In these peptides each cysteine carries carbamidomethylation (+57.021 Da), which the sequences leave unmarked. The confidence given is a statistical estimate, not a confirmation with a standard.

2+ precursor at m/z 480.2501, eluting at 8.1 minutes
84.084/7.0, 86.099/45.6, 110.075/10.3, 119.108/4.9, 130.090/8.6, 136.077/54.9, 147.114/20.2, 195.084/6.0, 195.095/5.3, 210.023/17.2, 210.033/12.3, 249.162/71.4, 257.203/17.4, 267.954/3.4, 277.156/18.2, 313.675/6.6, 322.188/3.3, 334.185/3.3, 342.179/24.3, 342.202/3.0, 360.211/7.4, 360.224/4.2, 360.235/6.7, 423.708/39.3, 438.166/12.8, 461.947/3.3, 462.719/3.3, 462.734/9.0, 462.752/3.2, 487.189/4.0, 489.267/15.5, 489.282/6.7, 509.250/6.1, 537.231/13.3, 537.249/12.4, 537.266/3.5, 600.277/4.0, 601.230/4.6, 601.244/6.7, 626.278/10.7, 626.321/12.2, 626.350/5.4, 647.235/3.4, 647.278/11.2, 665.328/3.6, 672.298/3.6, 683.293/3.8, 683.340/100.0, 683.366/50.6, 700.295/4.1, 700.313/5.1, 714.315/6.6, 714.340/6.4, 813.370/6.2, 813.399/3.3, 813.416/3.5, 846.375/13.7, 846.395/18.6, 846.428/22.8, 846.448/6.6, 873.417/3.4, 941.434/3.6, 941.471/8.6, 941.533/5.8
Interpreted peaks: 147.114: y1 | 360.224: y3 | 489.267: y4 | 626.321: y5 | 683.340: y6 | 342.179: y6++ | 846.395: y7 | 423.708: y7++ | 277.156: b2 | 600.277: b5 | 714.315: b6 | 813.399: b7 | 665.328: y6-H2O | 249.162: a2 | 86.099: imm L/I | 136.077: imm Y
Peptide: LYGHENVK
How sure: confident, 99%
Lower-ranked matches: -
Mass error: -1.6 ppm
Backbone bonds with an ion: 7 of 7
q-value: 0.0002
Residues whose order the peaks leave open: none

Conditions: The sample comes from Streptomyces globisporus. Sample details: material: mycelium; setting: rhizosphere isolate of wild medicinal plants; medium: ISP-4 broth; time: 3 days growth; extract: intracellular proteins, tryptic digest. Proteolysis: trypsin. For these measurements the instrument was TripleTOF 5600.